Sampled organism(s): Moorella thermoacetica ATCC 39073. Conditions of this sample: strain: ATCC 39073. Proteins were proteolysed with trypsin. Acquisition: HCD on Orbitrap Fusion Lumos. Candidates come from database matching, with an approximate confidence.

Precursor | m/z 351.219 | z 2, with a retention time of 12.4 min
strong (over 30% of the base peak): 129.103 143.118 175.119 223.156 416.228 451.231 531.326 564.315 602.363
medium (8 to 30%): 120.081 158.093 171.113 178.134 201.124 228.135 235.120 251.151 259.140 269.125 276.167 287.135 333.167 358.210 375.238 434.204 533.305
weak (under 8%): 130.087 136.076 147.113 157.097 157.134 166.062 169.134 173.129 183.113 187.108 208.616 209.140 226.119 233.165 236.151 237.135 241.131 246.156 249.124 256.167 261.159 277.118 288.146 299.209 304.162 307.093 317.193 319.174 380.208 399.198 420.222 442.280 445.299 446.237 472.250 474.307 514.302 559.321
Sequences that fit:
1) VAGVVTR	0.99
Modified residues: none; Chemical formula: C30H56N10O9; Backbone bonds with an ion: 6 of 6; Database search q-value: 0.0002
Interpreted peaks:
  129.103 GV-CO internal
  143.118 a(2)
  157.097 GV internal
  158.093 y(1)-NH3
  171.113 b(2)
  173.129 VT-CO internal
  175.119 y(1)
  183.113 VT-H2O internal
  201.124 VT internal
  228.135 b(3)
  256.167 GVV internal
  259.140 y(2)-NH3
  276.167 y(2)
  358.210 y(3)-NH3
  375.238 y(3)
  474.307 y(4)
  514.302 y(5)-NH3
  531.326 y(5)
  602.363 y(6)